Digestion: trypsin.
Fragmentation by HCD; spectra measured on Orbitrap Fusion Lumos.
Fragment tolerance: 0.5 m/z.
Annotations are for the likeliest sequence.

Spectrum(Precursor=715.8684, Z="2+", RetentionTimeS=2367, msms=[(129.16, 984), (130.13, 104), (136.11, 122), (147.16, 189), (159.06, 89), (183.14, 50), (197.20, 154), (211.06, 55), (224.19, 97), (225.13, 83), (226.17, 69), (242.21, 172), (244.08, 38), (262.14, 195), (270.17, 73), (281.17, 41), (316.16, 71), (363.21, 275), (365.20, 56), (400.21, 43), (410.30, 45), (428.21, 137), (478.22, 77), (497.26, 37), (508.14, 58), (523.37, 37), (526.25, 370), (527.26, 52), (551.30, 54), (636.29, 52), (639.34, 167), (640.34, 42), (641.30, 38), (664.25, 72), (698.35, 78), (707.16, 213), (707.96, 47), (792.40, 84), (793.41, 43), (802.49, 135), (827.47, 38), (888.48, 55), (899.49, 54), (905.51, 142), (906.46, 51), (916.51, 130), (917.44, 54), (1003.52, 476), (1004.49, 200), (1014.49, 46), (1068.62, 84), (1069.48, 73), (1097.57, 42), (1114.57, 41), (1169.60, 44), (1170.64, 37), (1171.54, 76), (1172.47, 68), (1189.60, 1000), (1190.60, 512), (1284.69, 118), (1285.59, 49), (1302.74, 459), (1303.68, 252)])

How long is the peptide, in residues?
It has 11 residues.

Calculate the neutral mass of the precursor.
Result 1429.722 Da; calc: (m/z − 1.00728) × 2.

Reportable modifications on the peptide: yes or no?
The answer is no.

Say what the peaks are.
147.16: y1; 262.14: y2; 363.21: y3; 526.25: y4; 639.34: y5; 802.49: y6; 916.51: y7; 1003.52: y8; 1189.60: y9; 1302.74: y10; 242.21: b2; 428.21: b3; 792.40: b6; 905.51: b7; 1068.62: b8; 1169.60: b9; 1284.69: b10; 129.16: y1-H2O; 244.08: y2-H2O; 899.49: y7-NH3; 1171.54: y9-H2O; 224.19: b2-H2O; 410.30: b3-H2O; 497.26: b4-H2O; 888.48: b7-NH3; 707.16: prec-H2O²⁺; 136.11: Y immonium; 159.06: W immonium; 527.26: y4 13C; 640.34: y5 13C; 793.41: b6 13C; 906.46: b7 13C; 917.44: y7 13C; 1004.49: y8 13C; 1170.64: b9 13C; 1172.47: y9-H2O 13C; 1190.60: y9 13C; 1303.68: y10 13C

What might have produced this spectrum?
* KLWSNYLYTDK [high]

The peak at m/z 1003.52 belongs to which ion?
The ion y8 accounts for m/z 1003.52: the last 8 residues (SNYLYTDK), charge 1+.

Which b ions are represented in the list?
b2, b3, b6, b7, b8, b9 and b10.

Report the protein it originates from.
Nebulin (NEB, P20929), residues 6820 to 6830.

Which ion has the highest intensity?
At m/z 1189.60 the ion is y9, which denotes the last 9 residues (WSNYLYTDK), charge 1+.